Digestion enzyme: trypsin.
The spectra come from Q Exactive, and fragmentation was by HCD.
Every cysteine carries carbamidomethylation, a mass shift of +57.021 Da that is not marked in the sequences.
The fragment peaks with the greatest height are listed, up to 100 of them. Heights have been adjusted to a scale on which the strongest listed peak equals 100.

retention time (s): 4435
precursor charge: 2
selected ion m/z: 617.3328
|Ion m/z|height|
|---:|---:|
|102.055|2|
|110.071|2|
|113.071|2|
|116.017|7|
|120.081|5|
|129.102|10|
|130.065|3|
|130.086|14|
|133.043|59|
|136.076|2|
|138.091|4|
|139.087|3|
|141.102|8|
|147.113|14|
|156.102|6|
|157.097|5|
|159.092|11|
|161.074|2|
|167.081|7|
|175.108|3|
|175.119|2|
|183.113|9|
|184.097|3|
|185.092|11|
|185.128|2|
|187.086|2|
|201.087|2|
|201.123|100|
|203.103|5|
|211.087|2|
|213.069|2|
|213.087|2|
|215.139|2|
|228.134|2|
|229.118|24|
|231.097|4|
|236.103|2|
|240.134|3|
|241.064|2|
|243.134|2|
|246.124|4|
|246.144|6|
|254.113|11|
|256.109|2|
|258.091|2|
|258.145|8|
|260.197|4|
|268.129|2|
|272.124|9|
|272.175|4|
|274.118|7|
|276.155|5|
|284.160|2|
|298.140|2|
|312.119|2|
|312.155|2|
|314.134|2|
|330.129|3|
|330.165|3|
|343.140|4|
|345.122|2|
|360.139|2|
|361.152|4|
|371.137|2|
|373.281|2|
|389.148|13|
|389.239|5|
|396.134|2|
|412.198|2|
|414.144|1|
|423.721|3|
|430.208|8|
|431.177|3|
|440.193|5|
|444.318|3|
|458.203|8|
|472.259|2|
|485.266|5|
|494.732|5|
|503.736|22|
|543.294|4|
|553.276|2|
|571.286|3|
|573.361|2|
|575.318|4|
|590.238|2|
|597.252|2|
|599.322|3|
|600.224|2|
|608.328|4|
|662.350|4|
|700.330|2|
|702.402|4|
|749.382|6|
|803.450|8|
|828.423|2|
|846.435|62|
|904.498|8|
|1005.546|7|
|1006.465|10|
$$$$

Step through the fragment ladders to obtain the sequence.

Given a precursor m/z of 617.3328 and a charge of 2+, the neutral mass equals 1232.651 Da.

Starting from water plus a proton (19.018), the y series reads from the C-terminus:
y1 147.113: +128.095 = K
y2 260.197: +113.084 = L/I
y3 373.281: +113.084 = L/I
y4 444.318: +71.037 = A
y5 573.361: +129.043 = E
y6 702.402: +129.041 = E
y7 803.450: +101.048 = T
y8 904.498: +101.048 = T
y9 1005.546: +101.048 = T
The gap from the last y ion to the whole peptide (MH+) is 228.11, which corresponds to possibly D + L/I, or E + V, or M + P

b fragments, read from the N-terminus, starting with one proton (1.007):
b2 229.118: +228.111 = possibly D + L/I, or E + V, or M + P
b3 330.165: +101.047 = T

Reading, N- to C-terminus: (228.111 Da)TTTEEALLK (unresolved stretches are given as masses). L is written for L/I.

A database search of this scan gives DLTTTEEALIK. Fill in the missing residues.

228.111 = DL (calculated 228.111)
Whole peptide: calculated 1232.650 Da, measured 1232.651.

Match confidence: secure
Assignments: 102.06 imm. E; 129.10 y1-H2O+; 130.09 y1-NH3+; 147.11 y1+; 201.12 a2+; 229.12 b2+; 260.20 y2+; 312.12 internal EEA-H2O; 312.16 b3-H2O+; 330.13 internal EEA; 330.17 b3+; 360.14 internal TEE; 373.28 y3+; 431.18 internal TEEA; 444.32 y4+; 573.36 y5+; 608.33 precursor-H2O++; 702.40 y6+; 803.45 y7+; 904.50 y8+; 1005.55 y9+
Probable co-eluting peptide: DLCPSSWIEK (2+), giving 276.16 y2+; 389.15 b3+; 389.24 y3+; 575.32 y4+; 662.35 y5+; 749.38 y6+; 846.44 y7+; 1006.47 y8+